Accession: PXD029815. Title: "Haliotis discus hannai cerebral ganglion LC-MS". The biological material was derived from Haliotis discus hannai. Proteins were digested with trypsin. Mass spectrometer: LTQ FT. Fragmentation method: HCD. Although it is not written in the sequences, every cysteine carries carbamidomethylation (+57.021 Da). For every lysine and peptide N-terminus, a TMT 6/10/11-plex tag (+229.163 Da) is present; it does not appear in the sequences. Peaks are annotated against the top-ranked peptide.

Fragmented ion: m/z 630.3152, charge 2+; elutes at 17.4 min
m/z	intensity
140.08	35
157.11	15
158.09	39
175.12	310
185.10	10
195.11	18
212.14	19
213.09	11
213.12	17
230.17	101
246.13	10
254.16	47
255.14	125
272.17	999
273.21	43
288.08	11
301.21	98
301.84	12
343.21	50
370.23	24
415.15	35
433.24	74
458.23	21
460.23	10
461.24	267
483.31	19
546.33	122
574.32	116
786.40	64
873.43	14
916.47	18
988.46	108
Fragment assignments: y1-H2O+ 157.11 | y1-NH3+ 158.09 | y1+ 175.12 | internal PD 213.09 | tag ion 230.17 | y2-H2O+ 254.16 | y2-NH3+ 255.14 | y2+ 272.17 | a1+ 273.21 | b1+ 301.21 | internal PDSD 415.15 | a2+ 433.24 | b2+ 461.24 | a3+ 546.33 | b3+ 574.32 | b5+ 786.40 | b6+ 873.43 | b7+ 988.46
ID: ACLPDSDPR
Match confidence: very high, 99%
Other contenders: none
Mods: only the fixed ones
Chemical formula: C49[13C]4H87N14[15N]O18S
Calculated mass: 1258.6179 Da
Bond coverage: 7 of 8
Observed mass: 1258.616 Da
Order taken from the database: P4-D5